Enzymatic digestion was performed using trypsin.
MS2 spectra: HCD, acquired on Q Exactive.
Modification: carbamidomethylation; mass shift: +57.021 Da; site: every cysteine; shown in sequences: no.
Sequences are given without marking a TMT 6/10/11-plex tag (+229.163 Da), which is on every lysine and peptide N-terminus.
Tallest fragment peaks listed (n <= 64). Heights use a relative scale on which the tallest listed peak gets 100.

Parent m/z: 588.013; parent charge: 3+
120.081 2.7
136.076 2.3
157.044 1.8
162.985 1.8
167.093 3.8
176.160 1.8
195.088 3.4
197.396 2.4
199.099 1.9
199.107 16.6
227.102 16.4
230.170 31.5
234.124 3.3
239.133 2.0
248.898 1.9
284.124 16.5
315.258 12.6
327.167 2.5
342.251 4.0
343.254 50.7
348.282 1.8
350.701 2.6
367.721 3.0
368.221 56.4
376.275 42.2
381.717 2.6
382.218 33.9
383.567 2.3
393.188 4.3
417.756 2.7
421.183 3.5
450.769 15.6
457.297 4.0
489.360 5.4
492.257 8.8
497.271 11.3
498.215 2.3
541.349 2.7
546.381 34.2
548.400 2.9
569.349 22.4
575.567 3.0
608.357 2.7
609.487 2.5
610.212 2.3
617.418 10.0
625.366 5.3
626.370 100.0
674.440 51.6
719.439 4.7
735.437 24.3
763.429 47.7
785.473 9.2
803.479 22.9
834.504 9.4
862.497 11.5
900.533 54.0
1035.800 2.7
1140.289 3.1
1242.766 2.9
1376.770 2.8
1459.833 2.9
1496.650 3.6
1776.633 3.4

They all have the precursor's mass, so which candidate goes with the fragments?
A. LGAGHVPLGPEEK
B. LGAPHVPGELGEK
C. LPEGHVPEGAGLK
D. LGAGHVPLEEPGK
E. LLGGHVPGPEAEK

The answer is C. Matched b and y ion counts: 2 for A, 2 for B, 14 for C, 2 for D and 2 for E.

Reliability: secure
Peak annotations: 376.275 (y1), 489.360 (y2), 546.381 (y3), 617.418 (y4), 674.440 (y5), 803.479 (y6), 900.533 (y7), 450.769 (y7²⁺), 343.254 (b1), 569.349 (b3), 626.370 (b4), 763.429 (b5), 382.218 (b5²⁺), 862.497 (b6), 785.473 (y6-H2O), 608.357 (b4-H2O), 315.258 (a1), 541.349 (a3), 735.437 (a5), 834.504 (a6), 167.093 (GH-CO internal), 195.088 (GH internal), 199.107 (PE-CO internal), 227.102 (PE internal), 284.124 (PEG internal), 421.183 (PEGH internal), 230.170 (intact tag)